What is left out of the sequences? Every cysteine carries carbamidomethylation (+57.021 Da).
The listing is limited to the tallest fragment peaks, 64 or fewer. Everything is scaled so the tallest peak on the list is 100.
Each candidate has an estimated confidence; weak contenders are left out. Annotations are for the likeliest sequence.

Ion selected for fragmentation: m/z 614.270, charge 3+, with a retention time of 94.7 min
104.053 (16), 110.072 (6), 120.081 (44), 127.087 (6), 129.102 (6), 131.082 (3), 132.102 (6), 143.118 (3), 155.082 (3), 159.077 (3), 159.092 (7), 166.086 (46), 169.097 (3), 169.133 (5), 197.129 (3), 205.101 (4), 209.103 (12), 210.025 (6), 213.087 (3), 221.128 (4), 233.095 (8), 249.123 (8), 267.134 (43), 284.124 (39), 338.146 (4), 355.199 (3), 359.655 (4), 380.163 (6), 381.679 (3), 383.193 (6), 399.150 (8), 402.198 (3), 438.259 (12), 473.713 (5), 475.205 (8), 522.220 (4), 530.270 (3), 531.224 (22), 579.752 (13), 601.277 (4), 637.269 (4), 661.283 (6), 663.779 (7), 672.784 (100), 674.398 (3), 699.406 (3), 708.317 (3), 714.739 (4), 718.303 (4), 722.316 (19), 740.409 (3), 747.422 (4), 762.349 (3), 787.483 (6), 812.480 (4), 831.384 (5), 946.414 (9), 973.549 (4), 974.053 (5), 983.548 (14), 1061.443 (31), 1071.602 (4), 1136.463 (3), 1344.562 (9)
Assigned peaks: 166.086: y1 +F, 267.134: y2 +T, 209.103: b2 +AH, 338.146: b3 +E, 475.205: b4 +H, 661.283: b5 +W, 718.303: b6 +G, 359.655: b6^2+, 831.384: b7 +L, 946.414: b8 +D, 473.713: b8^2+, 1061.443: b9 +D, 531.224: b9^2+, 579.752: b10^2+ +P, 1344.562: b12 +AD, 672.784: b12^2+, 722.316: b13^2+ +V, 249.123: y2-18, 380.163: y3-18, 762.349: y7-18, 522.220: b9-18^2+, 663.779: b12-18^2+, 169.097: int PA, 205.101: int MT-28, 213.087: int DP, 233.095: int MT, 284.124: int DPA, 383.193: int PADV, 399.150: int DDPA, 104.053: Imm-M, 110.072: Imm-H, 120.081: Imm-F, 159.092: Imm-W
Best hit: AHEHWGLDDPADVMTF
Confidence in the match: near certain
Mods: none | Calculated monoisotopic mass: 1839.7886 Da | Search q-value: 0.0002 | From protein: 4-aminobutyrate aminotransferase, mitochondrial (ABAT, P80404) | Position in protein: 340-355 | Observed mass: 1839.788 Da | Residues whose order the peaks leave open: A1-H2, A11-D12

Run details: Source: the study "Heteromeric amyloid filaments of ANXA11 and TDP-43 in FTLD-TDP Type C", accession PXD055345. In terms of species, the sample is from Homo sapiens. Sample details: material: prefrontal cortex, sarkosyl-insoluble filament extract; clinical group: FTLD-TDP type C; extract: sarkosyl-insoluble, chymotrypsin digest; fraction: 3. The peptides result from digestion with chymotrypsin. Spectra from Q Exactive Plus, fragmentation method HCD.